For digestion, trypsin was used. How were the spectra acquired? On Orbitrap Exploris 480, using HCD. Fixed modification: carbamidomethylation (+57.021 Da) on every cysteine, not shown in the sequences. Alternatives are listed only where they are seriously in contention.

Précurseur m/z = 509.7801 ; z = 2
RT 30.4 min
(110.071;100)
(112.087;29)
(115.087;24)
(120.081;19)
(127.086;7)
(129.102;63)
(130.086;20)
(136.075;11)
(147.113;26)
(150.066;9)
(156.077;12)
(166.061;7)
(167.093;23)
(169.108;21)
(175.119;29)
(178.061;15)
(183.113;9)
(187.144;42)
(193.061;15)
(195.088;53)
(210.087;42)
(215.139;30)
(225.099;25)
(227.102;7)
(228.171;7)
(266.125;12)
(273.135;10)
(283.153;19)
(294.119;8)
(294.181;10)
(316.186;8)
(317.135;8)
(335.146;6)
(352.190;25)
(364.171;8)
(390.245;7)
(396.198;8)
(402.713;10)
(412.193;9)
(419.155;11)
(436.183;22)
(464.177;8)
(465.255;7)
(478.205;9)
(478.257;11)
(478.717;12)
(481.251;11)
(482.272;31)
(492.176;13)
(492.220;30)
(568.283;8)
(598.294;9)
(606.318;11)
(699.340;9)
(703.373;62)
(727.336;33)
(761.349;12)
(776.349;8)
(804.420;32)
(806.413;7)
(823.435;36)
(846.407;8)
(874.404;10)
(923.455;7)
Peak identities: {"175.119": "y(1)", "390.245": "y(3)", "606.318": "y(5)", "703.373": "y(6)", "352.190": "y(6) 2+", "804.420": "y(7)", "402.713": "y(7) 2+", "215.139": "b(2)", "316.186": "b(3)", "187.144": "a(2)", "112.087": "R-NH3 immonium"}
Candidates:
#1 TLTPSESKR (prob. 98%)
Formula: C42H75N13O16 | Mass error: +0.2 ppm | Intensity explained: 23% | Bonds covered: 5 of 8 | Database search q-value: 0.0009 | Precursor neutral mass: 1017.546 Da | Residues the ladder does not order: T1-L2, S5-E6, S7-K8